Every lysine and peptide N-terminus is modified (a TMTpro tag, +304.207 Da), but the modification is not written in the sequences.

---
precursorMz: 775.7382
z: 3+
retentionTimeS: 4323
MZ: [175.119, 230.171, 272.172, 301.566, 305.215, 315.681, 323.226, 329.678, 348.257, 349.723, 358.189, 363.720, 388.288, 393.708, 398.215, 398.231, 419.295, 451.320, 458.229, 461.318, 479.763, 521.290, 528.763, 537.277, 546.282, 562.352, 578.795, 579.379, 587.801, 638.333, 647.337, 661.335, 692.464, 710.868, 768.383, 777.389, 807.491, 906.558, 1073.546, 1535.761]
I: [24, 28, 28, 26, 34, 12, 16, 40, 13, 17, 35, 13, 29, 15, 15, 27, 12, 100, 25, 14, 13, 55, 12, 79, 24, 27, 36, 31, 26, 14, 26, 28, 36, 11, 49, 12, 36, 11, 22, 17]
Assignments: 451.320 = y1 +K; 579.379 = y2 +Q; 692.464 = y3 +L; 807.491 = y4 +D; 906.558 = y5 +V; 461.318 = b1 +R; 363.720 = b3²⁺ +QH; 562.352 = y2-NH3; 398.231 = b4-H3PO4²⁺; 479.763 = b5-H3PO4²⁺; 1073.546 = b6-H3PO4; 537.277 = b6-H3PO4²⁺; 587.801 = b7-H3PO4²⁺; 661.335 = b8-H3PO4²⁺; 710.868 = b9-H3PO4²⁺; 1535.761 = b10-H3PO4; 768.383 = b10-H3PO4²⁺; 305.215 = intact tag
Proposed peptide: RQHS(+79.97)YDTFVDLQK (confidence 99%)
Modifications: phosphorylation on S4
Monoisotopic mass: 2324.1811 Da
Explained intensity: 53%
Bond coverage: 7 of 12
From protein: Glutamate receptor ionotropic, NMDA 2B (Grin2b, Q01097)
Taxon: Mus musculus
Measured neutral mass: 2324.193 Da
Order not shown by the fragments: Q2-H3, S4-F8

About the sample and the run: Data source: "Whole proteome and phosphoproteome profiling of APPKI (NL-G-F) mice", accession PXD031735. The sample was sourced from Mus musculus. Sample details: material: brain. For digestion, trypsin was used. Instrument used: Q Exactive HF. Fragmentation used: HCD.